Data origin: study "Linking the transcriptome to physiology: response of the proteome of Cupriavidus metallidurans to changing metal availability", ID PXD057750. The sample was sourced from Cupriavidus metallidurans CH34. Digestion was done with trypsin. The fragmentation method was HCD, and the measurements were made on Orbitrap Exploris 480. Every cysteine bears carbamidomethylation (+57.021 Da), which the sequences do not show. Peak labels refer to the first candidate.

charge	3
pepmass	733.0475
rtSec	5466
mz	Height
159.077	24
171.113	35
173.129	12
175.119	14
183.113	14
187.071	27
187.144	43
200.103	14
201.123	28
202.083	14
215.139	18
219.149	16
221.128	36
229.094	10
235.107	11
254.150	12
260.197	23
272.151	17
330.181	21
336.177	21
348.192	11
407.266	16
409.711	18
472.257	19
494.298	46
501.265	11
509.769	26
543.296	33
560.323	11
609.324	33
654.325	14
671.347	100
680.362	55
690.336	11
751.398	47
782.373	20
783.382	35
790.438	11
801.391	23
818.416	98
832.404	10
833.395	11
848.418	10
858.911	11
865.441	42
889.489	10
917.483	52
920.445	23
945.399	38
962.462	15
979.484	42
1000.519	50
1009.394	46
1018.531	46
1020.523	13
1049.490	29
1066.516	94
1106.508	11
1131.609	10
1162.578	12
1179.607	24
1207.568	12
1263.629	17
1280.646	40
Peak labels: 260.197 is y(2) +IK, 407.266 is y(3) +F, 494.298 is y(4) +S, 609.324 is y(5) +D, 680.362 is y(6) +A, 751.398 is y(7) +A, 865.441 is y(8) +N, 979.484 is y(9) +N, 1066.516 is y(10) +S, 1179.607 is y(11) +L, 1280.646 is y(12) +T, 272.151 is b(6)++, 671.347 is b(7) +Q, 336.177 is b(7)++, 818.416 is b(8) +F, 409.711 is b(8)++, 917.483 is b(9) +V, 1018.531 is b(10) +T, 509.769 is b(10)++, 1131.609 is b(11) +L, 848.418 is y(8)-NH3, 962.462 is y(9)-NH3, 1049.490 is y(10)-NH3, 1162.578 is y(11)-NH3, 1263.629 is y(12)-NH3, 183.113 is b(2)-NH3, 654.325 is b(7)-NH3, 801.391 is b(8)-NH3, 1000.519 is b(10)-H2O, 889.489 is a(9), 159.077 is internal-AD-CO, 173.129 is internal-VT-CO, 187.071 is internal-AD, 187.144 is internal-TL-CO, 200.103 is internal-QA, 201.123 is internal-VT, 202.083 is internal-SN, 215.139 is internal-TL, 229.094 is internal-NN, 235.107 is internal-SF, 330.181 is internal-FVT-H2O, 348.192 is internal-FVT
Match: KAGSQAQFVTLSNNAADSFIK (confidence 99%)
Theoretical neutral mass: 2196.1175 Da
Share of listed intensity explained: 74%
Source protein: Branched-chain amino acid ABC transporter, periplasmic component (Rmet_5877, Q1LAU0)
Location: 246-266
Protein's organism: Cupriavidus metallidurans
Observed mass: 2196.121 Da
Order not shown by the fragments: K1-A6, I20-K21